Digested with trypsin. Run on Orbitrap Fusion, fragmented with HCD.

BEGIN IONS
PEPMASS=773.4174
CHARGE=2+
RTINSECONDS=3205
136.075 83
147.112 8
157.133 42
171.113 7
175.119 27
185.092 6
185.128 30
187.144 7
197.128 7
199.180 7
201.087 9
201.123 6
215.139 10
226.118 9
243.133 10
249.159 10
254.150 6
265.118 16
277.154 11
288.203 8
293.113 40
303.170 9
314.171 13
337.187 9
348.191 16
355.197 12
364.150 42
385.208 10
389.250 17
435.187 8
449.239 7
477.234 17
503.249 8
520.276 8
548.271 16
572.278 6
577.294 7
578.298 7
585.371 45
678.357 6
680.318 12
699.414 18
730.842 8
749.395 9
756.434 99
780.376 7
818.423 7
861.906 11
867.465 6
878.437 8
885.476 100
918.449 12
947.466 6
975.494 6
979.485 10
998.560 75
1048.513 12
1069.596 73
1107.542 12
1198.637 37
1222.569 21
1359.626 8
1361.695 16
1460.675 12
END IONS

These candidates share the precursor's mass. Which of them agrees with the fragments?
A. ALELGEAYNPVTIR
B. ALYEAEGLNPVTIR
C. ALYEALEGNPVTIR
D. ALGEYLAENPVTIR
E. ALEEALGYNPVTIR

Final answer: C, ALYEALEGNPVTIR. Count the b and y ions that match: 8 for A, 13 for B, 15 for C, 7 for D and 8 for E.

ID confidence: confident, 99%
Explained peaks: immonium Y 136.075; a2+ 157.133; y1+ 175.119; b2+ 185.128; int. TI-CO 187.144; int. PV 197.128; int. EA 201.087; int. VT 201.123; int. TI 215.139; int. LE 243.133; int. LY-CO 249.159; int. YE-CO 265.118; int. LY 277.154; y2+ 288.203; int. YE 293.113; int. EAL 314.171; b3+ 348.191; int. YEA 364.150; y3+ 389.250; a4+ 449.239; b4+ 477.234; a5+ 520.276; b5+ 548.271; y5+ 585.371; y6+ 699.414; y7+ 756.434; y8-H2O+ 867.465; y8+ 885.476; y9+ 998.560; y10+ 1069.596; y11+ 1198.637; y12+ 1361.695